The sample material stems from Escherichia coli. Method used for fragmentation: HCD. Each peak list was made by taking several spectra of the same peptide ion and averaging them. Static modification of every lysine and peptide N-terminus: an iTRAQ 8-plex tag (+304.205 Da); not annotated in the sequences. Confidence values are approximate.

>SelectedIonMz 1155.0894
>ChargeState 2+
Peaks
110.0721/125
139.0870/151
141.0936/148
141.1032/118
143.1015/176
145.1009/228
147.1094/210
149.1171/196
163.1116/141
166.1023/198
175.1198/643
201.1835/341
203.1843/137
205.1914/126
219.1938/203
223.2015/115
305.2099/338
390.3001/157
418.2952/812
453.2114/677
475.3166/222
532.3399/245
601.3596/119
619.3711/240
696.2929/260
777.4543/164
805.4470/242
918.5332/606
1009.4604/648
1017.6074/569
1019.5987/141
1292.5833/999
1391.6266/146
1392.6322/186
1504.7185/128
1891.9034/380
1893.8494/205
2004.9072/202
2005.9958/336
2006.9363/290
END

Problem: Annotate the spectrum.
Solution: 175.1198 (y1); 305.2099 (cleaved tag); 390.3001 (a1); 418.2952 (b1); 453.2114 (y3); 475.3166 (b2); 532.3399 (b3); 601.3596 (b4-H2O); 619.3711 (b4); 696.2929 (y6); 777.4543 (a5); 805.4470 (b5); 918.5332 (b6); 1009.4604 (y9); 1017.6074 (b7); 1292.5833 (y12); 1391.6266 (y13); 1392.6322 (y13 isotope); 1504.7185 (y14); 1891.9034 (y18)

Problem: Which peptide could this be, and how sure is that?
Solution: IGGSWLVPADALEAGDYDR
Chance of being right: 0.99
Other contenders: nothing close

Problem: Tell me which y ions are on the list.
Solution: y1, y3, y6, y9, y12, y13, y14 and y18.